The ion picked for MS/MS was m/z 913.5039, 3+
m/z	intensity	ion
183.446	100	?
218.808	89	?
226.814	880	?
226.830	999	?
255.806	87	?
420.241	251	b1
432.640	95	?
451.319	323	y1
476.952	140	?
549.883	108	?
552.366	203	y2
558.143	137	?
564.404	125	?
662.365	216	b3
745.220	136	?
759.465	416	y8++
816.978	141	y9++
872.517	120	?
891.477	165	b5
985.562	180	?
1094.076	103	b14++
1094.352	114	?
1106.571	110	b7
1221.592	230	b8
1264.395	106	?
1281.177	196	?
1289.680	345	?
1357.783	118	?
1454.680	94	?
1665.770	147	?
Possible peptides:
1. (tmtpro)-DLETQSQDGTFDK(tmtpro)LTK(tmtpro) (0.90)
PTMs: a TMTpro tag on the N-terminus, a TMTpro tag on K13 and a TMTpro tag on K16
Molecular formula: C101[13C]21H199N23[15N]6O40
Calculated mass: 2737.4956 Da
Mass error: -2.1 ppm
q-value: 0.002
Neutral mass: 2737.490 Da
Residues the ladder does not order: L2-E3, T4-Q5, S6-Q7, G9-L14

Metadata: The digestion used trypsin. Measurements were performed with Orbitrap Fusion Lumos as the instrument.